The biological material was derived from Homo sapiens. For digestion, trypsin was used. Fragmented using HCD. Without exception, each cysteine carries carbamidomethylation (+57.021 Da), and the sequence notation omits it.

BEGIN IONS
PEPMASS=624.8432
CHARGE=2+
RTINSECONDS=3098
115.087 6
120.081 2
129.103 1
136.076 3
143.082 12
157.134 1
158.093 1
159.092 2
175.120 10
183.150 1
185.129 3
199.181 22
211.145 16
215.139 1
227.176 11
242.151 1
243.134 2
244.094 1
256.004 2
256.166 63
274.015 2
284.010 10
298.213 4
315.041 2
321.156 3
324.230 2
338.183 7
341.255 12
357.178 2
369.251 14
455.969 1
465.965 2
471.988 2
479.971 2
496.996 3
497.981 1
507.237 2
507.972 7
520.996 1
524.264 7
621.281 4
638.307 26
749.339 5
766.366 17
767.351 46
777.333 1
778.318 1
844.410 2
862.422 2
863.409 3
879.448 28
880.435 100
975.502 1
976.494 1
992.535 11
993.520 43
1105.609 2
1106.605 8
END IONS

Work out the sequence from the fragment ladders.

Precursor (2+) at m/z 624.8432: neutral mass 1247.672 Da.

With water plus a proton (19.018) as the starting point, the y ladder from the C-terminus reads:
y1 175.120: +156.102 = R
y2 338.183: +163.063 = Y
y3 524.264: +186.081 = W
y4 638.307: +114.043 = N
y5 767.351: +129.044 = a mass that would fit E
y6 880.435: +113.084 = L/I
y7 993.520: +113.085 = L/I
y8 1106.605: +113.085 = L/I
Between the last y ion and the whole peptide (MH+): 142.07 = a mass that would fit A + A

b series, read from the N-terminus, beginning at a proton (1.007):
b2 143.082: +142.075 = a mass that would fit A + A
b3 256.166: +113.084 = L/I
b4 369.251: +113.085 = L/I

These singly charged ions give only part of the sequence: [142.075]LLL[129.044]NWYR. Any L could be I.

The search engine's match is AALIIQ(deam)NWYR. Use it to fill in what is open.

The gap of 142.075 is AA, calculated 142.074.
The gap of 129.044 is Q(deam), calculated 129.043.
Its calculated mass is 1247.666 Da, and the precursor gives 1247.672.

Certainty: firm
Annotated peaks:
a2: 115.087
immonium Y: 136.076
b2: 143.082
internal AL-CO: 157.134
y1-NH3: 158.093
immonium W: 159.092
y1: 175.120
internal AL: 185.129
internal LI-CO: 199.181
internal IQ(deam)-CO: 215.139
internal LI: 227.176
internal IQ(deam): 243.134
internal Q(deam)N: 244.094
b3: 256.166
internal ALI: 298.213
y2-NH3: 321.156
y2: 338.183
a4: 341.255
internal IQ(deam)N: 357.178
b4: 369.251
y3-NH3: 507.237
y3: 524.264
y4-NH3: 621.281
y4: 638.307
y5: 767.351
y6-NH3: 863.409
y6: 880.435
y7-NH3: 976.494
y7: 993.520
y8: 1106.605